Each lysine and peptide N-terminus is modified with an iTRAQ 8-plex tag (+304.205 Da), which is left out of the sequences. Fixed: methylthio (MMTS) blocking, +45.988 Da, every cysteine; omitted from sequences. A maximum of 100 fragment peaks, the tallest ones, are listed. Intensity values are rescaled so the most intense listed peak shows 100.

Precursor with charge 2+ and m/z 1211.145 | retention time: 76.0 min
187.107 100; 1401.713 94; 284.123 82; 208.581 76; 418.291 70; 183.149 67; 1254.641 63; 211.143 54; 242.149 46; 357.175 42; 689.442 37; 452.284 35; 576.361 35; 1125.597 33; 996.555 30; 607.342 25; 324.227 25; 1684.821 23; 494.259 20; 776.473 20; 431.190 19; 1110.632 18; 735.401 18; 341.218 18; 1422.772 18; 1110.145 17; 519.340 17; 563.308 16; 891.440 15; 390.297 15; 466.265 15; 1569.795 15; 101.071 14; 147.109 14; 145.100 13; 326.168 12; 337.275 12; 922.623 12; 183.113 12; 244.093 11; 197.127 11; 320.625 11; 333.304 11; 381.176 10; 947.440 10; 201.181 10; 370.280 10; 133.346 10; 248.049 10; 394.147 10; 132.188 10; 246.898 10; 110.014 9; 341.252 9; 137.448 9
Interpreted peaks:
y2: 187.107
b1: 418.291
b2: 519.340
b3: 576.361
b4: 689.442
b5: 776.473
b7: 996.555
b8: 1125.597
b9: 1254.641
b10: 1401.713
b12: 1569.795
b13: 1684.821
a1: 390.297
internal PAD: 284.123
internal PIL: 324.227
internal DPI: 326.168
internal LQV: 341.218
internal PADP: 381.176
internal FPAD: 431.190
internal PILQ: 452.284
internal PADPI: 494.259
internal PADPIL: 607.342
immonium Q: 101.071
Ranking:
  ITGISGYEEFPADPILQVPA | 0.99
PTMs: only the fixed ones | Elemental formula: C105[13C]7H173N24[15N]O34 | Cleavages seen: 12 of 19 | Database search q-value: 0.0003 | Precursor neutral mass: 2420.275 Da | Order taken from the database: G6-Y7, P11-A12, P14-V18, P19-A20

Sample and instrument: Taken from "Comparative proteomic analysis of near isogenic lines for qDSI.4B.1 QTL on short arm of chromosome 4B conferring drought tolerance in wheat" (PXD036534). The sample comes from Triticum aestivum. The sample: strain: near-isogenic line pair qDSI.4B.1-8; material: flag leaf; time: 7 days after anthesis; fraction: 8. Digestion: trypsin. Note that the instrument was Q Exactive HF.